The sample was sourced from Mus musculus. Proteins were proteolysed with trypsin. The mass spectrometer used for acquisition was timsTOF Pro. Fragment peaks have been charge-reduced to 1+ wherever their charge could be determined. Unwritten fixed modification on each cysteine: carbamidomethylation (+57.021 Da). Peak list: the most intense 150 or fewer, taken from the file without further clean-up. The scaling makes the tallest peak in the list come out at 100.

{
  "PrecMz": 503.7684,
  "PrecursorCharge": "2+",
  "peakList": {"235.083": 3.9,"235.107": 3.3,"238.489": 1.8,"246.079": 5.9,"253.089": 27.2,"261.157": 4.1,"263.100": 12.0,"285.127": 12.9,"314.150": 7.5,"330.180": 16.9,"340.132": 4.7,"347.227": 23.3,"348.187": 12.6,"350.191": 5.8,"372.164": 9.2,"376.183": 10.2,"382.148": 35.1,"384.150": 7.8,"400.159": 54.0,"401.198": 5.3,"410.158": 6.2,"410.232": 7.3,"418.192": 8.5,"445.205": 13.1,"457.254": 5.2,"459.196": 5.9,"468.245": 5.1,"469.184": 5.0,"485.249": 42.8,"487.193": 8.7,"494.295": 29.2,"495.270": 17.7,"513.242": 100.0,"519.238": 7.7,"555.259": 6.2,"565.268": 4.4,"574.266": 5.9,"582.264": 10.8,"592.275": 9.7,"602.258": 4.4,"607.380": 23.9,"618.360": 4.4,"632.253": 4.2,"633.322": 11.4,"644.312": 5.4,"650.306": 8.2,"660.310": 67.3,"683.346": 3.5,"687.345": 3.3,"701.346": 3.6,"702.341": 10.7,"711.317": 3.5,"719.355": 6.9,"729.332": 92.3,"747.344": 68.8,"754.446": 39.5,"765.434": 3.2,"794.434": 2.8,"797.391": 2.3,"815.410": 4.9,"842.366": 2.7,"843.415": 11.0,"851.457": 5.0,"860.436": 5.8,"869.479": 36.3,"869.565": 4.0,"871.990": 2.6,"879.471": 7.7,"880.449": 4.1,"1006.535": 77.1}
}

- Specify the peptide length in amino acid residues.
  Residues: 8.

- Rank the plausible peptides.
  1) HDFLFSLK | 0.99

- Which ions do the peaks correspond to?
  347.227 is y3, 494.295 is y4, 607.380 is y5, 754.446 is y6, 869.479 is y7, 253.089 is b2, 400.159 is b3, 513.242 is b4, 660.310 is b5, 747.344 is b6, 851.457 is y7-H2O, 235.083 is b2-H2O, 382.148 is b3-H2O, 729.332 is b6-H2O, 372.164 is a3, 485.249 is a4, 1006.535 is precursor, 235.107 is int. FS, 261.157 is int. FL, 263.100 is int. DF, 330.180 is int. LFS-H2O, 348.187 is int. LFS, 376.183 is int. DFL

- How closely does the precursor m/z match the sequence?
  The computed m/z is 503.7715; the error is therefore -6.1 ppm.

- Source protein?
  FAS-associated factor 2 (Faf2, Q3TDN2), residues 388 to 395.